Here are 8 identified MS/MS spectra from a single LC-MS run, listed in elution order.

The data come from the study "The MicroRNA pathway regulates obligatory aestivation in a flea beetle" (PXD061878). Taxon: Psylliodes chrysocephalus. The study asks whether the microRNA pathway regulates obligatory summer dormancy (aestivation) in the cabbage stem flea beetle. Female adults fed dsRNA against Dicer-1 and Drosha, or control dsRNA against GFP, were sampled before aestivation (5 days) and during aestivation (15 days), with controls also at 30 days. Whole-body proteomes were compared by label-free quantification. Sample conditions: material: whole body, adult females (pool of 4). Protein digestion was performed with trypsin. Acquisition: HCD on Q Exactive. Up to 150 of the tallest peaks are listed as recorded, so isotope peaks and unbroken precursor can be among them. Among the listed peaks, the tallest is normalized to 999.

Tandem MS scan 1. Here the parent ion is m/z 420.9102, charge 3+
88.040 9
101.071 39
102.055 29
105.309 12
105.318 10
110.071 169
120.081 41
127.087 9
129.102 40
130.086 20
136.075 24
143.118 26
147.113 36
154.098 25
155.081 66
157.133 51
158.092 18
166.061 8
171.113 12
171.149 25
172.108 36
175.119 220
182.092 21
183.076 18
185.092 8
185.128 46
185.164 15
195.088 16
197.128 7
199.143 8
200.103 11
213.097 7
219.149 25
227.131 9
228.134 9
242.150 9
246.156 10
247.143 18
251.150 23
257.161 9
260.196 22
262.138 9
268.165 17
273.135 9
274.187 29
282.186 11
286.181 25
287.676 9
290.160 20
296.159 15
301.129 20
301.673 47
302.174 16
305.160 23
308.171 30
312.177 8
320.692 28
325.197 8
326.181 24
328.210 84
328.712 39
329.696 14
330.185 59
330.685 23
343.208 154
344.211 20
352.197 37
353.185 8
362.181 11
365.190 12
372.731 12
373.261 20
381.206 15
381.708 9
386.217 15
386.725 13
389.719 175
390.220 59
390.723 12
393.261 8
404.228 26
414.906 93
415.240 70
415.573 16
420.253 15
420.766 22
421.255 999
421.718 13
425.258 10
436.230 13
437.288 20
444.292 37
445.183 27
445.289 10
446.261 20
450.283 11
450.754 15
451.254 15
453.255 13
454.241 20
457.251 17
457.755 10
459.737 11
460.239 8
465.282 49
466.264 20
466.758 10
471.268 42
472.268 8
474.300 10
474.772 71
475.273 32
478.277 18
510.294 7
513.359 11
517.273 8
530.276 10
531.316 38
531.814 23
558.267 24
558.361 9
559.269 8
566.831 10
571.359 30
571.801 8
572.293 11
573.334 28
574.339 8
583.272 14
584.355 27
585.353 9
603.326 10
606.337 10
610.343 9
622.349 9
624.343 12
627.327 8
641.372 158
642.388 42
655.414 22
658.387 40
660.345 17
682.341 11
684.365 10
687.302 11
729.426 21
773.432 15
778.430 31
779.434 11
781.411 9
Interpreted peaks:
421.26	internal LGIH
175.12	y1
389.72	y7^2
110.07	immonium H
641.37	y6
343.21	y3
414.91	precursor-H2O^3
474.77	y9^2
415.24	precursor-H2O^3 M+1
390.22	y7^2 M+1
330.19	b7-H2O^2
157.13	internal AL-CO
465.28	b5-H2O
301.67	b6-H2O^2
185.13	internal AL
471.27	y4
101.07	a1
531.32	y10^2
352.20	b4-H2O
172.11	y3^2
475.27	y9^2 M+1
778.43	y7
308.17	internal GIH
584.36	y5
143.12	internal LG-CO
326.18	y3-NH3
251.15	internal IH
330.69	b7-H2O^2 M+1
531.81	y10^2 M+1
182.09	b2-H2O
466.26	b5-NH3
344.21	y3 M+1
446.26	y8^2
454.24	y4-NH3
158.09	y1-NH3
183.08	b2-NH3
660.35	b7-NH3
195.09	internal HG
415.57	precursor-H2O^3 M+2
302.17	b6-H2O^2 M+1
381.21	y7-NH3^2
450.75	b9-H2O^2
296.16	b3-NH3
773.43	b8-NH3
451.25	b9-H2O^2 M+1
436.23	internal HGLQ
386.73	b8-H2O^2
453.26	y4-H2O
171.11	internal LG
390.72	y7^2 M+2
624.34	y6-NH3
365.19	internal GIHG
200.10	b2
779.43	y7 M+1
566.83	y11^2
603.33	b6-NH3
246.16	y2
585.35	y5 M+1
242.15	internal LQ
381.71	y7-NH3^2 M+1
325.20	y3-H2O
472.27	y4 M+1
353.19	b4-NH3
Sequences that fit: {"QALGIHGLQPAR": "99%"}
Formula: C55H93N19O15 | Theoretical neutral mass: 1259.7099 Da | Error: -0.9 ppm | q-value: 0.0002 | Protein: Malic enzyme (PSYICH_LOCUS2611, A0A9P0CCI7) | Protein's organism: Psylliodes chrysocephalus

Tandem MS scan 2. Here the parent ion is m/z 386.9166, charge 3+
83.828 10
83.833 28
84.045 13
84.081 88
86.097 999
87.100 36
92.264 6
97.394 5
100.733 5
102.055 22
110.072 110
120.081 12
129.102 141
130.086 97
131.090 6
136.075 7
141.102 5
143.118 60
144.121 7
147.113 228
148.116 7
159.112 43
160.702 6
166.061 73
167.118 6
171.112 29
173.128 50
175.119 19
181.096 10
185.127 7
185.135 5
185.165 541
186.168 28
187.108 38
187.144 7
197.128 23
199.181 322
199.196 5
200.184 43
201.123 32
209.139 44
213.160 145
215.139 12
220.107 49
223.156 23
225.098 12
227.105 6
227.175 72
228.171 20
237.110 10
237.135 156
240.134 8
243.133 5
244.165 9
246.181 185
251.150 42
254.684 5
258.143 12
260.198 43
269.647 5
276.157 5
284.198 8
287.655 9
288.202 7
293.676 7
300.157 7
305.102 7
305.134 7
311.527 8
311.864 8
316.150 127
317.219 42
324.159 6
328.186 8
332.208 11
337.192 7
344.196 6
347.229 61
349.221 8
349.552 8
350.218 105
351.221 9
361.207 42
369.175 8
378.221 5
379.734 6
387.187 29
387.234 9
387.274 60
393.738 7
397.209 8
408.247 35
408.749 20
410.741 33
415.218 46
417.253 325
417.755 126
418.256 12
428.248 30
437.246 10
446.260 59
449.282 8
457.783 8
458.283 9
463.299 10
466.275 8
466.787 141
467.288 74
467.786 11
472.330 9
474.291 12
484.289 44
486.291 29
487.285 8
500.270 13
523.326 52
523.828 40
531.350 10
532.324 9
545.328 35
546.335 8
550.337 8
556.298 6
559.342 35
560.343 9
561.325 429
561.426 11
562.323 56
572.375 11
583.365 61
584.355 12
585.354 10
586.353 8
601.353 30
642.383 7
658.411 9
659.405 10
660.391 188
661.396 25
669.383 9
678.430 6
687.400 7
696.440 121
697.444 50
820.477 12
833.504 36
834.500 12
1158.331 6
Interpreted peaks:
86.10	immonium L/I
185.17	internal IV-CO
417.25	y7^2
199.18	a2
147.11	y1
237.14	internal VH
213.16	internal IV
129.10	y1-H2O
466.79	y8^2
417.76	y7^2 M+1
696.44	y6
110.07	immonium H
350.22	internal IVH
130.09	y1-NH3
84.08	immonium K-NH3
467.29	y8^2 M+1
227.18	b2
347.23	y3
523.33	y9^2
173.13	internal SL-CO
697.44	y6 M+1
484.29	y4
209.14	internal VH-CO
260.20	y2
200.18	a2 M+1
251.15	internal HL
523.83	y9^2 M+1
87.10	immonium L/I M+1
833.50	y7
408.25	y7-H2O^2
201.12	internal SL
186.17	internal IV-CO M+1
223.16	internal HL-CO
408.75	y7-H2O^2 M+1
225.10	internal HS
834.50	y7 M+1
418.26	y7^2 M+2
467.79	y8^2 M+2
463.30	b4
351.22	internal IVH M+1
458.28	y8-H2O^2 M+1
311.86	y8^3 M+1
349.22	y9^3
311.53	y8^3
457.78	y8-H2O^2
466.28	y4-H2O
148.12	y1 M+1
678.43	y6-H2O
131.09	y1-NH3 M+1
Sequences that fit: {"LIVHLVHSLK": "99%"}
Formula: C55H95N15O12 | Theoretical neutral mass: 1157.7285 Da | Error: -0.4 ppm | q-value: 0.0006 | Protein: acetyl-CoA C-acetyltransferase (PSYICH_LOCUS9328, A0A9P0CYT3) | Protein's organism: Psylliodes chrysocephalus

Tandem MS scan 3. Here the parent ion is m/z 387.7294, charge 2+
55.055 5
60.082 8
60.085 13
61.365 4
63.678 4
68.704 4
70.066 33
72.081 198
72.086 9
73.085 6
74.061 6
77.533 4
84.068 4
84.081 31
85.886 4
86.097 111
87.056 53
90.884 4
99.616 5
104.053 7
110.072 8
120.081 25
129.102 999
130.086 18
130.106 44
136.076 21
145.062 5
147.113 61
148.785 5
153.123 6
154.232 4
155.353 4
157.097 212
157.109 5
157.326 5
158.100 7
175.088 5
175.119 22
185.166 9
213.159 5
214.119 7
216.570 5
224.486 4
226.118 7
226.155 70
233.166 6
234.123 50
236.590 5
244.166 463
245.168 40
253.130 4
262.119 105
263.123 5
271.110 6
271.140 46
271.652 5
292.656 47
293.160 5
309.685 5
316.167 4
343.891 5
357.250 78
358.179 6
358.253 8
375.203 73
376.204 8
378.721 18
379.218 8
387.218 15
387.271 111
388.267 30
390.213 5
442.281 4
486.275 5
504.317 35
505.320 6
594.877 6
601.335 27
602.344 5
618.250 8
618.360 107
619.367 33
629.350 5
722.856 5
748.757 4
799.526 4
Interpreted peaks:
129.10	a2
244.17	y2
157.10	b2
72.08	immonium V
86.10	immonium L/I
618.36	y5
262.12	internal NF
357.25	y3
375.20	internal NFL
226.16	y2-H2O
147.11	y1
87.06	immonium N
234.12	internal NF-CO
271.14	b3
130.11	a2 M+1
245.17	y2 M+1
504.32	y4
619.37	y5 M+1
70.07	immonium P
84.08	immonium K-NH3
601.34	y5-NH3
120.08	immonium F
130.09	y1-NH3
378.72	precursor-H2O^2
358.25	y3 M+1
376.20	internal NFL M+1
214.12	internal VN
158.10	b2 M+1
505.32	y4 M+1
73.09	immonium V M+1
309.69	y5^2
263.12	internal NF M+1
602.34	y5-NH3 M+1
253.13	b3-H2O
Sequences that fit: {"GVNFLPK": "99%"}
Formula: C37H59N9O9 | Theoretical neutral mass: 773.4436 Da | Error: +0.9 ppm | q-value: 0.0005 | Protein: thioredoxin-disulfide reductase (NADPH) (PSYICH_LOCUS8574, A0A9P0GGZ1) | Protein's organism: Psylliodes chrysocephalus

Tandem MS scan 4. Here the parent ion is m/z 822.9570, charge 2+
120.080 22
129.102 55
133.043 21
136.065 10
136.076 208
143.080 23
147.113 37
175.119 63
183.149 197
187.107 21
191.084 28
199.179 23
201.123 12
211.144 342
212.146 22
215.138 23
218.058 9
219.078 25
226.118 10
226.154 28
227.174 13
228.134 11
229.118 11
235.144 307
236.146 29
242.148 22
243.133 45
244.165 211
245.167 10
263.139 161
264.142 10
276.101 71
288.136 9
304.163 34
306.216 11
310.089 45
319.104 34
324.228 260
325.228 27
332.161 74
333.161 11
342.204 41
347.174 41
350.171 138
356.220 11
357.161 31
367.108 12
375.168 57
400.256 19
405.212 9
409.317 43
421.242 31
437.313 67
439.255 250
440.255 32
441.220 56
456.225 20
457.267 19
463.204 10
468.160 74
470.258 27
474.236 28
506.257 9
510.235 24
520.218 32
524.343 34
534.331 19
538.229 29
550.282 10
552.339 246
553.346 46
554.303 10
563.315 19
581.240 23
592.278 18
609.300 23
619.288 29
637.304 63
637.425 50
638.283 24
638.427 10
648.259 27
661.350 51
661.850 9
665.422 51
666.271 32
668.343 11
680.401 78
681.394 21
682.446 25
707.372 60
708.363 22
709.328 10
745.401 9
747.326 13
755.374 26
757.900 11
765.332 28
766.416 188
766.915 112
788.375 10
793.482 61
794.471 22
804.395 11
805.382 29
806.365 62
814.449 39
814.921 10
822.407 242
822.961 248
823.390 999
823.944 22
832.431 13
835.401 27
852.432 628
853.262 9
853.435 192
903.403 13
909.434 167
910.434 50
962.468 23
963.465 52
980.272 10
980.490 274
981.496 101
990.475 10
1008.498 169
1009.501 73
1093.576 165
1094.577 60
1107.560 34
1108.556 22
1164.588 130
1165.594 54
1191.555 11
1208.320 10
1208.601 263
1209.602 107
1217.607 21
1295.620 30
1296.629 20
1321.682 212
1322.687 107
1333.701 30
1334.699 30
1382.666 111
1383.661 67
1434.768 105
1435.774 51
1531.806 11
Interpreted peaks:
852.43	y7
211.14	b2
980.49	y8
1208.60	y10
324.23	b3
439.26	internal PILD
822.96	precursor^2
552.34	b5
1321.68	y11
183.15	a2
853.44	y7 M+1
766.42	y13^2
1093.58	y9
766.92	y13^2 M+1
1209.60	y10 M+1
1322.69	y11 M+1
1434.77	y12
981.50	y8 M+1
680.40	internal PILDIQ
437.31	b4
175.12	y1
793.48	b7
1094.58	y9 M+1
441.22	y3
963.47	y8-NH3
1435.77	y12 M+1
661.35	y11^2
665.42	b6
637.43	a6
553.35	b5 M+1
409.32	a4
342.20	internal ILD
814.45	precursor-NH3^2
524.34	a5
304.16	y2
440.26	internal PILD M+1
835.40	y7-NH3
470.26	internal LDIQ
325.23	b3 M+1
755.37	y6
199.18	internal IL-CO
242.15	internal IQ
212.15	b2 M+1
534.33	b5-H2O
227.17	internal IL
201.12	internal LD-CO
757.90	y13-NH3^2
668.34	y5
229.12	internal LD
228.13	internal NI
306.22	b3-H2O
226.12	internal QP
554.30	y4
638.43	a6 M+1
661.85	y11^2 M+1
Sequences that fit: {"IPILDIQPSNIHER": "99%"}
Formula: C73H121N21O22 | Theoretical neutral mass: 1643.8995 Da | Error: -0.0 ppm | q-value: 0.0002 | Protein: Fructose-1,6-bisphosphatase isozyme 2 (PSYICH_LOCUS1539, A0A9P0CK28) | Protein's organism: Psylliodes chrysocephalus
Likely interfering peptide: YVSMGVVSDGSYGVPK/2 at m/z 822.90, with y1 147.11, y2 244.17, b2 263.14, b3 350.17, y4 400.26, b5 538.23, y5 563.32, b6 637.30, y7 707.37, y9 909.43, y10 1008.50, y12 1164.59, y14 1382.67

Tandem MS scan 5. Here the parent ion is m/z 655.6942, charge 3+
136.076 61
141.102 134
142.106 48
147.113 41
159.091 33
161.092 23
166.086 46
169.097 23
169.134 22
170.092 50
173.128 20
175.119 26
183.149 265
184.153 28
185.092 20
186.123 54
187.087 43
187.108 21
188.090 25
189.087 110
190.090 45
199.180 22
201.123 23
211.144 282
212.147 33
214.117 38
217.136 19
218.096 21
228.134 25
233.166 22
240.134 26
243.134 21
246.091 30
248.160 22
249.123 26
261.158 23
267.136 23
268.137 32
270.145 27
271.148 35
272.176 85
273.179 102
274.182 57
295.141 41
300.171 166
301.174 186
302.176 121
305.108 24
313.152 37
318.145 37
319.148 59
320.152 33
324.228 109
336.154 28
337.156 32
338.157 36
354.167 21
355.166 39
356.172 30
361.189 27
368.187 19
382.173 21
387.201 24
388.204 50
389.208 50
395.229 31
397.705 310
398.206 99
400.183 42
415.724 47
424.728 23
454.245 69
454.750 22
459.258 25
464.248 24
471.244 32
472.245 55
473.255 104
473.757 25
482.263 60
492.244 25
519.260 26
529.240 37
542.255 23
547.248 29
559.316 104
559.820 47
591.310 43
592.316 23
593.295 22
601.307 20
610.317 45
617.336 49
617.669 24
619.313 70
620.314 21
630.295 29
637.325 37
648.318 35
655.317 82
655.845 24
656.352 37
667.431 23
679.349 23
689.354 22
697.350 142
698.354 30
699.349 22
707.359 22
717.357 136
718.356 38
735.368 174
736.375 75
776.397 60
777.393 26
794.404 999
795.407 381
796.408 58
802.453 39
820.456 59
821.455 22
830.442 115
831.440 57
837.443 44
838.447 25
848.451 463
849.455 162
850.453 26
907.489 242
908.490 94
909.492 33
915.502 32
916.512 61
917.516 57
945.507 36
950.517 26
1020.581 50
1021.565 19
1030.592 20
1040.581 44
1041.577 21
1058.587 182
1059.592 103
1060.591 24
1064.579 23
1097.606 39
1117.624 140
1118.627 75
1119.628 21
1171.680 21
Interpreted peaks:
794.40	y7
848.45	b8
795.41	y7 M+1
397.71	y7^2
211.14	internal IP
183.15	internal IP-CO
907.49	y8
1058.59	b10
735.37	b7
849.46	b8 M+1
697.35	y6
1117.62	y10
717.36	b7-H2O
830.44	b8-H2O
324.23	internal IPI
559.32	y10^2
473.26	b9^2
1059.59	b10 M+1
398.21	y7^2 M+1
908.49	y8 M+1
736.38	b7 M+1
1118.63	y10 M+1
454.25	y8^2
482.26	y4
776.40	y7-H2O
820.46	a8
796.41	y7 M+2
831.44	b8-H2O M+1
1020.58	y9
559.82	y10^2 M+1
415.72	b8-H2O^2
610.32	y5
1040.58	b10-H2O
591.31	b5
400.18	internal PSQS
295.14	internal PSQ-H2O
147.11	y1
718.36	b7-H2O M+1
318.15	internal SFT-H2O
313.15	internal PSQ
945.51	b9
909.49	y8 M+2
212.15	internal IP M+1
395.23	y3
698.35	y6 M+1
547.25	internal PSQSF
336.15	internal SFT
184.15	internal IP-CO M+1
850.45	b8 M+2
249.12	internal FT
473.76	b9^2 M+1
492.24	b4
1060.59	b10 M+2
464.25	y4-H2O
201.12	internal SI
592.32	b5 M+1
424.73	b8^2
593.30	y5-NH3
248.16	y2
821.46	a8 M+1
454.75	y8^2 M+1
1171.68	b11
1119.63	y10 M+2
1041.58	b10-H2O M+1
185.09	internal PS
1030.59	a10
173.13	internal SI-CO
368.19	b7^2
Sequences that fit: {"KFTDVGSIPILPSQSFTK": "99%"}
Formula: C91H145N21O27 | Theoretical neutral mass: 1964.0619 Da | Error: -0.6 ppm | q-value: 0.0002 | Protein: glutamate dehydrogenase [NAD(P)(+)] (PSYICH_LOCUS13718, A0A9P0D849) | Protein's organism: Psylliodes chrysocephalus

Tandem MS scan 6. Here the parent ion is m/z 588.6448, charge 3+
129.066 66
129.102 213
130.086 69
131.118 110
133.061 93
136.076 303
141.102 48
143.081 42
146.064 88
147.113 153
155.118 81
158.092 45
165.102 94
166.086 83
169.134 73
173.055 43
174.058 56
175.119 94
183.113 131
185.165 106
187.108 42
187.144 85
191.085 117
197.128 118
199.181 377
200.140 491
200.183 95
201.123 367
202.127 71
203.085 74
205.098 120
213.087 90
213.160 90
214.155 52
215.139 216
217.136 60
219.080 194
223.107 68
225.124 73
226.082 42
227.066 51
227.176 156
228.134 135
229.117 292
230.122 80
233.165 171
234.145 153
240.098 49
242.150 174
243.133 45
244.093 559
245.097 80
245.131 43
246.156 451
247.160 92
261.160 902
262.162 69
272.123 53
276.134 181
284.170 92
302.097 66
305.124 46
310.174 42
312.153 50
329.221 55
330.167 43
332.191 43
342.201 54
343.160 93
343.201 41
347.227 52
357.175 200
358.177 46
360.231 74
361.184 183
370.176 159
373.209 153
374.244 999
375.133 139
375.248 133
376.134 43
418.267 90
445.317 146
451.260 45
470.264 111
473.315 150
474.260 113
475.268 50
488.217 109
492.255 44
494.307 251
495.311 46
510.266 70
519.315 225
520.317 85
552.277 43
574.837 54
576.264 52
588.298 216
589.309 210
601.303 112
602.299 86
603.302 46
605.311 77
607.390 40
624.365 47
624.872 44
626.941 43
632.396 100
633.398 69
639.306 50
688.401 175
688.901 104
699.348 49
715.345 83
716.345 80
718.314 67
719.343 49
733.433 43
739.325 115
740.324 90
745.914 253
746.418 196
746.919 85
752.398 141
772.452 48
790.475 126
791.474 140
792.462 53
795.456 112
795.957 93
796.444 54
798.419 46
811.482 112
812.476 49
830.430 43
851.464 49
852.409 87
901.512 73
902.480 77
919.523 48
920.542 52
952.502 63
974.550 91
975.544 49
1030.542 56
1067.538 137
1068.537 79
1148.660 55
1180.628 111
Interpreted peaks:
200.14	a2
129.10	y1-H2O
147.11	y1
373.21	y3
752.40	y6
1067.54	y9
228.13	b2
1180.63	y10
343.16	b3
1068.54	y9 M+1
510.27	y4
130.09	y1-NH3
952.50	y8
639.31	y5
851.46	y7
492.26	y4-H2O
187.11	y3^2
Sequences that fit: {"NIDQLLDTVLEHPEK": "90%"}
Formula: C77H126N20O27 | Theoretical neutral mass: 1762.9101 Da | Error: +1.4 ppm | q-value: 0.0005 | Protein: Leucine-rich repeat-containing protein 51 (PSYICH_LOCUS10660, A0A9P0D154) | Protein's organism: Psylliodes chrysocephalus

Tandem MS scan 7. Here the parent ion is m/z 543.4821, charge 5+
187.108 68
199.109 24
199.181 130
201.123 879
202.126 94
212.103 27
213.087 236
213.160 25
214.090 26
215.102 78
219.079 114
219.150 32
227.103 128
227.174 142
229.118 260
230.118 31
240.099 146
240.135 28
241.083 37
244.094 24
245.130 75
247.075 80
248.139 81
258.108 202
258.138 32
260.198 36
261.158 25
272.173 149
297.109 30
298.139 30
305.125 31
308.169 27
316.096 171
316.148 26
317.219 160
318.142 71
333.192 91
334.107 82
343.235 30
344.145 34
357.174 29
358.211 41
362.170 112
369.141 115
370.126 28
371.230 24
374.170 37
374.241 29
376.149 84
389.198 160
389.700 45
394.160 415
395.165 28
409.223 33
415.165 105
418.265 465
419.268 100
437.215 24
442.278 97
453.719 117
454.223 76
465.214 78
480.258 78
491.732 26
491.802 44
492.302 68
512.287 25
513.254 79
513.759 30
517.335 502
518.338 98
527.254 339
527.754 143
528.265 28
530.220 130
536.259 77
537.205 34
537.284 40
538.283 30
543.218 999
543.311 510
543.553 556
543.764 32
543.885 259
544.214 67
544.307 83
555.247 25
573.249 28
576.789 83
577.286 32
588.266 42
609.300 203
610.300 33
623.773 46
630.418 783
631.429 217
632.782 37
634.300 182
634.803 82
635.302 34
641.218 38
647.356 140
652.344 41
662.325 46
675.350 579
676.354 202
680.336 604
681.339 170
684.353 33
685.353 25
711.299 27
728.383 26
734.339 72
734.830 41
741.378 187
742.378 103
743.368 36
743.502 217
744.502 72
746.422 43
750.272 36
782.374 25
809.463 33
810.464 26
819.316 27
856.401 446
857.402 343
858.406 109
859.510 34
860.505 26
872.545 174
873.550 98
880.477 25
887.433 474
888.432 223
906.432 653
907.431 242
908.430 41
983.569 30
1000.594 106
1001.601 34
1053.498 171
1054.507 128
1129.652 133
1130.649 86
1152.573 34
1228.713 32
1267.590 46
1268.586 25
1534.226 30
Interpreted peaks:
201.12	y4-NH3^2
630.42	y6
906.43	b9
680.34	b7
517.34	y5
418.27	y4
527.25	b10^2
229.12	internal VE
907.43	b9 M+1
743.50	y7
609.30	b6
258.11	internal EQ
634.30	b12^2
872.55	y8
1053.50	b10
316.10	internal DMS-H2O
681.34	b7 M+1
317.22	y3
389.20	b8^2
240.10	internal EQ-H2O
527.75	b10^2 M+1
227.17	internal IL
1129.65	y10
199.18	internal IL-CO
227.10	internal PE
1054.51	b10 M+1
453.72	b9^2
219.08	internal MS
362.17	internal FVD
1000.59	y9
419.27	y4 M+1
518.34	y5 M+1
873.55	y8 M+1
1130.65	y10 M+1
576.79	b11^2
334.11	internal DMS
634.80	b12^2 M+1
247.08	internal DM
215.10	internal VD
480.26	b5
454.22	b9^2 M+1
734.34	b14-H2O^2
744.50	y7 M+1
187.11	internal SV
662.33	b7-H2O
1267.59	b12
389.70	b8^2 M+1
491.80	y9-H2O^2
588.27	internal PEFVD
652.34	a7
908.43	b9 M+2
374.17	internal PEF
260.20	y2
635.30	b12^2 M+2
1152.57	b11
1001.60	y9 M+1
409.22	b4
610.30	b6 M+1
1228.71	y11
577.29	b11^2 M+1
983.57	y9-NH3
298.14	internal EAP
357.17	internal VEQ
316.15	internal SVE
213.16	internal LV
1268.59	b12 M+1
371.23	internal LVTG
199.11	internal PE-CO
Sequences that fit: {"ASIHAEAPEFVDMSVEQEILVTGIK": "99%"}
Formula: C120H193N29O40S | Theoretical neutral mass: 2712.3680 Da | Error: +2.2 ppm | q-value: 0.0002

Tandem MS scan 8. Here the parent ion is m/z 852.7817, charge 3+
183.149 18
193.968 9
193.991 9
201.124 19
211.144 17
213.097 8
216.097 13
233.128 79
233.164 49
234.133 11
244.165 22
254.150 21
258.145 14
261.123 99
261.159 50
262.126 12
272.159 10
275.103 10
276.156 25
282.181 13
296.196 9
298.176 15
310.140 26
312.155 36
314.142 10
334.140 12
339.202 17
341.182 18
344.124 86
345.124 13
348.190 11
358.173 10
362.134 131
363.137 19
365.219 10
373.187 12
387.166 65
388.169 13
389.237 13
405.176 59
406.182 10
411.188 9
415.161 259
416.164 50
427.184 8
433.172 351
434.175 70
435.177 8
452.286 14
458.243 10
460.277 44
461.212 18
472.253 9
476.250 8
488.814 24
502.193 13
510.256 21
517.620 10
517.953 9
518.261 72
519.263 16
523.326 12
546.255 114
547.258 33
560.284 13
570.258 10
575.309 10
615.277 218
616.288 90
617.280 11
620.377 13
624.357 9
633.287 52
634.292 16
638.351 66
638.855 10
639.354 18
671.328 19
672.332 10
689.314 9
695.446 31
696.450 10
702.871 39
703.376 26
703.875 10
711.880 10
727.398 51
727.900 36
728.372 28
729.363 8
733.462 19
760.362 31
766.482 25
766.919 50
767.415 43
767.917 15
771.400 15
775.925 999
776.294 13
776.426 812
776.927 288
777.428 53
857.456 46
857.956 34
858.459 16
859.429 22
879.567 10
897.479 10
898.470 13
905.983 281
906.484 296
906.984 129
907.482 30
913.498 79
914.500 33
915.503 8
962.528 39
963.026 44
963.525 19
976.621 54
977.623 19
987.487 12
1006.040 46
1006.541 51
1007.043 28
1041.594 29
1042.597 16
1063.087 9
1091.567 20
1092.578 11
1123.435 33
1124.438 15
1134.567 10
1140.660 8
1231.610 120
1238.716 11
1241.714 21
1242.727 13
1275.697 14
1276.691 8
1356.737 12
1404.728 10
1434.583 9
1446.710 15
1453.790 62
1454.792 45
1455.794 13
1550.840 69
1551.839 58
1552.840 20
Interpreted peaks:
775.93	y14^2
776.43	y14^2 M+1
433.17	b4
906.48	y16^2 M+1
776.93	y14^2 M+2
905.98	y16^2
415.16	b4-H2O
615.28	b6-H2O
362.13	b3
906.98	y16^2 M+2
546.26	b5
261.12	internal PY
344.12	b3-H2O
233.13	internal PY-CO
913.50	y8
518.26	a5
434.18	b4 M+1
1550.84	y14
638.35	internal PPDTVK
1453.79	y13
405.18	a4
1551.84	y14 M+1
777.43	y14^2 M+3
633.29	b6
727.40	y13^2
1006.54	y18^2 M+1
416.16	b4-H2O M+1
766.92	y14-H2O^2
857.46	y15^2
1006.04	y18^2
1454.79	y13 M+1
460.28	y4
963.03	y17^2 M+1
767.42	y14-H2O^2 M+1
962.53	y17^2
727.90	y13^2 M+1
857.96	y15^2 M+1
547.26	b5 M+1
914.50	y8 M+1
907.48	y16^2 M+3
1041.59	y9
1007.04	y18^2 M+2
310.14	internal PPD
276.16	y2
1241.71	y11
254.15	internal SAI-H2O
510.26	internal PPDTV
1552.84	y14 M+2
363.14	b3 M+1
201.12	internal IS
963.53	y17^2 M+2
183.15	internal IP-CO
639.35	internal PPDTVK M+1
339.20	internal PQL
211.14	internal IP
858.46	y15^2 M+2
1042.60	y9 M+1
519.26	a5 M+1
634.29	b6 M+1
767.92	y14-H2O^2 M+2
298.18	internal SIP
258.15	y2-H2O
389.24	y3
1242.73	y11 M+1
1455.79	y13 M+2
345.12	b3-H2O M+1
334.14	a3
262.13	internal PY M+1
1356.74	y12
234.13	internal PY-CO M+1
358.17	internal PYP
272.16	internal SAI
575.31	y5
406.18	a4 M+1
570.26	internal PYPPD
275.10	b2
411.19	internal PPDT
1140.66	y10
915.50	y8 M+2
435.18	b4 M+2
Sequences that fit: {"[-17.0265]-QYSAISIPYPPDTVKPQLDALEK": "99%"}
Formula: C118H182N26O37 | Theoretical neutral mass: 2555.3159 Da | Error: +2.9 ppm | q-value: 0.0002 | Protein: ATP synthase subunit d, mitochondrial (PSYICH_LOCUS6147, A0A9P0CL57) | Protein's organism: Psylliodes chrysocephalus